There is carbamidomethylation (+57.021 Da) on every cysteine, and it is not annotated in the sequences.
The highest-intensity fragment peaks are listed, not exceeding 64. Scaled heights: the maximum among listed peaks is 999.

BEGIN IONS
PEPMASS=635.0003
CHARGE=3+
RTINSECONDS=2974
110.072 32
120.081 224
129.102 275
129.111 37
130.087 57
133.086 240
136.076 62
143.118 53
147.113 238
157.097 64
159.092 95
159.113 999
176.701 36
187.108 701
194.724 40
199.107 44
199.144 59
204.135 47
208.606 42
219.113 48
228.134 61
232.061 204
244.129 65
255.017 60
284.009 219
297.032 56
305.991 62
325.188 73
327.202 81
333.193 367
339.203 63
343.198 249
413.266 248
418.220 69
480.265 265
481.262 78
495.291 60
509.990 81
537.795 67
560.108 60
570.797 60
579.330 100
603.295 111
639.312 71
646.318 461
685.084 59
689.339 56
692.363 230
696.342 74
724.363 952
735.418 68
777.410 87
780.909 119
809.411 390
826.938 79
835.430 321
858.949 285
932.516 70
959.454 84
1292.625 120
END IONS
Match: SVVGIGVSGQM(ox)HGVVFWK
Confidence in the match: 99%
Mods: oxidation on M11
Chemical formula: C87H135N23O23S
Mass error: -1.6 ppm
From protein: Sedoheptulokinase (SHPK, Q9UHJ6)
Position in protein: 83-100
Fragment ions: 159.113 -> a2 | 724.363 -> y13(2+) | 187.108 -> b2 | 646.318 -> y11(2+) | 809.411 -> y15(2+) | 333.193 -> y2 | 858.949 -> y16(2+) | 129.102 -> y1-18 | 480.265 -> y3 | 343.198 -> b4 | 147.113 -> y1 | 692.363 -> y13-64(2+) | 120.081 -> immonium F | 780.909 -> y14(2+) | 579.330 -> y4 | 159.092 -> immonium W | 327.202 -> internal VGIG | 325.188 -> b4-18 | 735.418 -> y6 | 244.129 -> internal GVS | 157.097 -> internal VG | 228.134 -> internal GIG | 495.291 -> b6-18 | 199.144 -> internal VV | 130.087 -> y1-17 | 110.072 -> immonium H

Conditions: Material from Homo sapiens was analysed. Proteolysis was carried out with trypsin. Acquired with HCD fragmentation.